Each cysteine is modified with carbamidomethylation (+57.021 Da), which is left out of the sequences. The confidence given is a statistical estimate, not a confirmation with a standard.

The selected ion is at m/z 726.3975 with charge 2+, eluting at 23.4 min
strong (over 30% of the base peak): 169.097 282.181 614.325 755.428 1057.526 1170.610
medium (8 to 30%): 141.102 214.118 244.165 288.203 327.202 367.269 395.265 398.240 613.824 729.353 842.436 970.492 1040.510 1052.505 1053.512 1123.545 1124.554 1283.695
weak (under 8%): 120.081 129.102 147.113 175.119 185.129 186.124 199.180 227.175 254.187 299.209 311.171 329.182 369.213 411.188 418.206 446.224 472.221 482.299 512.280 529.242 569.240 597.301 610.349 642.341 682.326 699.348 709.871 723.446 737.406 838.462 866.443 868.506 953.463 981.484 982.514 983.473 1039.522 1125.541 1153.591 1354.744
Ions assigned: [(141.102, "a2"), (169.097, "b2"), (175.119, "y1"), (185.129, "int AI"), (186.124, "int VN-CO"), (199.180, "int II-CO"), (214.118, "int VN"), (227.175, "int II"), (254.187, "a3"), (282.181, "b3"), (311.171, "int PVN"), (329.182, "int ISQ"), (367.269, "a4"), (395.265, "b4"), (418.206, "y3"), (482.299, "b5"), (597.301, "y5-NH3"), (614.325, "y5"), (723.446, "b7"), (729.353, "y6"), (838.462, "b8"), (842.436, "y7"), (953.463, "y8-NH3"), (970.492, "y8"), (1039.522, "y9-H2O"), (1057.526, "y9"), (1153.591, "y10-NH3"), (1170.610, "y10"), (1283.695, "y11")]
ID: PAIISQLDPVNER (confidence 0.99)
PTMs: none; Error: +1.7 ppm

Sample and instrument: Origin (species): Homo sapiens. Sample details: run type: fraction series; strain: HEK293; material: cells; fraction: 03. How were the ions fragmented? By HCD.